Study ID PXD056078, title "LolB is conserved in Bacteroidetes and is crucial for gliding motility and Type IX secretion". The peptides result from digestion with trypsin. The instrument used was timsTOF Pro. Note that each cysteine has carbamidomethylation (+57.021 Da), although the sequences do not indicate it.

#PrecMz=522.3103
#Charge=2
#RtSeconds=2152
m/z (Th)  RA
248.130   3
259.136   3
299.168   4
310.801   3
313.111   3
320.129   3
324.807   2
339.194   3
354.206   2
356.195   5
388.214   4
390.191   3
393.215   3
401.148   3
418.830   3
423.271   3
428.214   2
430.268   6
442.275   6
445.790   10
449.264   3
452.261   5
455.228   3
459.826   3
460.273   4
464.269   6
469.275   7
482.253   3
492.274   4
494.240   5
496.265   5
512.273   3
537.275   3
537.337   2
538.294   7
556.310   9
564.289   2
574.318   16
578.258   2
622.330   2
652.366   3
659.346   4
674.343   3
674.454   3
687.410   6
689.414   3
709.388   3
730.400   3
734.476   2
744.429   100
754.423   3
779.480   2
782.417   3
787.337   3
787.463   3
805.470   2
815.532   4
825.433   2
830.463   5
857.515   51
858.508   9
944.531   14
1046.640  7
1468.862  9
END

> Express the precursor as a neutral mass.
From (m/z − 1.00728) × 2 we get 1042.606 Da.

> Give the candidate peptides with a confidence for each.
VSIGLNALEK
Est. probability: 99%

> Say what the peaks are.
int. GLNA (356.195), int. NALE (428.214), y(4) (460.273), y(9)-NH3^2+ (464.269), y(5)-H2O (556.310), y(5) (574.318), y(6) (687.410), y(7) (744.429), y(8) (857.515), y(9) (944.531)